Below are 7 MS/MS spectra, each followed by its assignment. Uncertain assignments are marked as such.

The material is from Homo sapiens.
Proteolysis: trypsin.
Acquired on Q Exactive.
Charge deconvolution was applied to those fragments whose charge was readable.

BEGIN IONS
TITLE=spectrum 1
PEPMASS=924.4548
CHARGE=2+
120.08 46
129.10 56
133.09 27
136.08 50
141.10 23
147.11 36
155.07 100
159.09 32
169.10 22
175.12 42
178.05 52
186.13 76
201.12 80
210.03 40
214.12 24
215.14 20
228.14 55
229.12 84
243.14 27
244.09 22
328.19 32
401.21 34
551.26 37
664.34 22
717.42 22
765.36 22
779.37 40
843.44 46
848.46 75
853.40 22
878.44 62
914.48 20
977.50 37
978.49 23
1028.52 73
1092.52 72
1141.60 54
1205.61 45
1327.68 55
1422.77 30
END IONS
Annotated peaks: {"imm. W": 159.09, "y1+": 175.12, "a2+": 201.12, "b2+": 229.12, "b3+": 328.19, "y3+": 401.21, "y8-CH4SO+": 843.44, "y9-CH4SO+": 914.48, "y10-CH4SO+": 1028.52, "y10+": 1092.52, "y11-CH4SO+": 1141.60, "y11+": 1205.61, "y12-CH4SO+": 1327.68}
Leading candidate: DIVQWLNASSGM[Oxidation]KPER at M+1
ID confidence: low
Alternative assignments: DIVQ[Deamidated]WLNASSGM[Oxidation]KPER - very low
A deamidated peptide is hard to tell from a heavier isotope of the unmodified one.

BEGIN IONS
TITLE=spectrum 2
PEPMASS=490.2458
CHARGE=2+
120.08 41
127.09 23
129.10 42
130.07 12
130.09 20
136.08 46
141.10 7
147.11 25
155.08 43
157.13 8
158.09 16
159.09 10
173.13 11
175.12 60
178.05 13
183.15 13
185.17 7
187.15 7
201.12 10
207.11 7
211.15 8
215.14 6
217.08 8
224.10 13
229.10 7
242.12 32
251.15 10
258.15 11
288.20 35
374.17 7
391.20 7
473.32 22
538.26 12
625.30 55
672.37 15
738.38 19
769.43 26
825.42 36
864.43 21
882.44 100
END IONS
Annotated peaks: {"imm. F": 120.08, "a2+": 127.09, "b2+": 155.08, "y1-NH3+": 158.09, "internal SL-CO": 173.13, "y1+": 175.12, "internal SL": 201.12, "internal SE": 217.08, "b3-H2O+": 224.10, "b3+": 242.12, "internal GSL": 258.15, "y3-NH3+": 374.17, "y3+": 391.20, "y4+": 538.26, "y5+": 625.30, "y6+": 738.38, "y7+": 825.42, "y8-H2O+": 864.43, "y8+": 882.44}
Leading candidate: PGSLSFSER
ID confidence: high

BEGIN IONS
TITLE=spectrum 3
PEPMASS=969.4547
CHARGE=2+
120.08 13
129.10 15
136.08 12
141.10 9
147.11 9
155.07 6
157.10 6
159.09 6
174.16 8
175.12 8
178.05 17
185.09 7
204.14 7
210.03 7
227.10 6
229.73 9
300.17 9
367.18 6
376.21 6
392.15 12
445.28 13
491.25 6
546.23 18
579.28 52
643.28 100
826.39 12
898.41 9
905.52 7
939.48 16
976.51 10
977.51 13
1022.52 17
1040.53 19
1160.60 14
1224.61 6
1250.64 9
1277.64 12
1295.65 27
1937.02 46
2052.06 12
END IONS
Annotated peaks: {"imm. F": 120.08, "internal SP-CO": 157.10, "internal SP": 185.09, "internal PE": 227.10, "b4+": 367.18, "y3+": 392.15, "y5+": 546.23, "y6-CH4SO+": 579.28, "y6+": 643.28, "b9+": 826.39, "y9+": 898.41, "b10+": 939.48, "b11-H2O+": 1022.52, "b11+": 1040.53, "b13+": 1224.61, "b14-H2O+": 1277.64, "b14+": 1295.65}
Leading candidate: AHASPFSGALTPSAPPGPEM[Oxidation]
ID confidence: low
Alternative assignments: AHASPFSGALTPSAPPGP[Oxidation]EM - very low; AHASPFSGALTPSAPP[Oxidation]GPEM - very low
These differ only in where the modification sits.

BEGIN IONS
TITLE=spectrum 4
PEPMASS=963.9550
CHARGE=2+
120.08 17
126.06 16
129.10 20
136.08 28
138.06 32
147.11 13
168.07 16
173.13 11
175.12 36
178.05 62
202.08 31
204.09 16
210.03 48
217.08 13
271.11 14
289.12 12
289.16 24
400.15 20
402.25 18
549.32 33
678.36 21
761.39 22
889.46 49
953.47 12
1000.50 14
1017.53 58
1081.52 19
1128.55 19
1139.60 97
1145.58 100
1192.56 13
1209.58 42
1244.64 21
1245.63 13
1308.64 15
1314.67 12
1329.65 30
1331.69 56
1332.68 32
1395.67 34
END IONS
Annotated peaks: {"imm. F": 120.08, "a2+": 173.13, "y1+": 175.12, "internal SNS-H2O": 271.11, "internal SNS": 289.12, "y2+": 289.16, "y3+": 402.25, "y4+": 549.32, "y5+": 678.36, "y7-CH4SO+": 889.46, "y7+": 953.47, "y8+": 1081.52, "y9-CH4SO+": 1145.58, "y9-NH3+": 1192.56, "y9+": 1209.58, "y10-CH4SO+": 1244.64, "y10+": 1308.64, "y11+": 1395.67}
Leading candidate: LSNSESVQQQM[Oxidation]EFLNR at M+1
ID confidence: high

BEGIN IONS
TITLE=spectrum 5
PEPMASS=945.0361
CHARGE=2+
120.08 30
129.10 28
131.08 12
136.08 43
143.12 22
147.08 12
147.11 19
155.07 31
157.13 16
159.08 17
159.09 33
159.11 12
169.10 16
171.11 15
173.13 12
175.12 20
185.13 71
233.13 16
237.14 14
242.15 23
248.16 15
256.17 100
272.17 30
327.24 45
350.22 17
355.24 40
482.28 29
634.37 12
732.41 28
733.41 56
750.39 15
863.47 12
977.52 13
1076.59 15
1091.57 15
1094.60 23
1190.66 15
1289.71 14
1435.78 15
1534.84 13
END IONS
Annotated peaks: {"y1+": 147.08, "a2+": 157.13, "b2+": 185.13, "internal AAV": 242.15, "b3+": 256.17, "a4+": 327.24, "internal VLH": 350.22, "b4+": 355.24, "y4+": 482.28, "y10-H2O+": 1076.59, "y10+": 1094.60, "y11-NH3+": 1190.66, "y13+": 1435.78, "y14+": 1534.84}
Leading candidate: LAAVVNNLNTGQVLHVVQ
ID confidence: fairly high

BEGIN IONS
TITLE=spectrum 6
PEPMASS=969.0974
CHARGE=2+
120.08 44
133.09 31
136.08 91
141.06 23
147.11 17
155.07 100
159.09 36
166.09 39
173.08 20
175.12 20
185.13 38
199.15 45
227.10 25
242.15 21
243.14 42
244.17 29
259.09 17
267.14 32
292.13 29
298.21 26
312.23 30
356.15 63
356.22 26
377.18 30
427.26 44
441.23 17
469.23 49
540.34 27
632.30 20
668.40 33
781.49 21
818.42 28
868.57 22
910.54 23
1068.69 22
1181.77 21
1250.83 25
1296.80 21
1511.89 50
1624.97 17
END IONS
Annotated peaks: {"y1+": 175.12, "b2+": 199.15, "b3+": 312.23, "y9+": 1068.69, "y10+": 1181.77, "y11+": 1296.80, "y13+": 1511.89, "y14+": 1624.97}
Leading candidate: VVIISQDLVQVEVLLLR at M+1
ID confidence: fairly high

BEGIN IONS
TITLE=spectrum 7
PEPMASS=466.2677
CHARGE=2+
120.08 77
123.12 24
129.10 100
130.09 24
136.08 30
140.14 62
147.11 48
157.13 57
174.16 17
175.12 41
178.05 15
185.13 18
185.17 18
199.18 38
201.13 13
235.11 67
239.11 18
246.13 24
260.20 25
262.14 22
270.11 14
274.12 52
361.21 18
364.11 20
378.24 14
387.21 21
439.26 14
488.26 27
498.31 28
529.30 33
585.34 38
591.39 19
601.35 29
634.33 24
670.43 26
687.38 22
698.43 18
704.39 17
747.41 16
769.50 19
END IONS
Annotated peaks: {"y1-H2O+": 129.10, "y1-NH3+": 130.09, "y1+": 147.11, "a2+": 157.13, "b2+": 185.13, "y2+": 262.14, "y3+": 361.21, "y5+": 634.33, "y6+": 747.41}
Leading candidate: ALIC[Carbamidomethyl]LVDK
ID confidence: high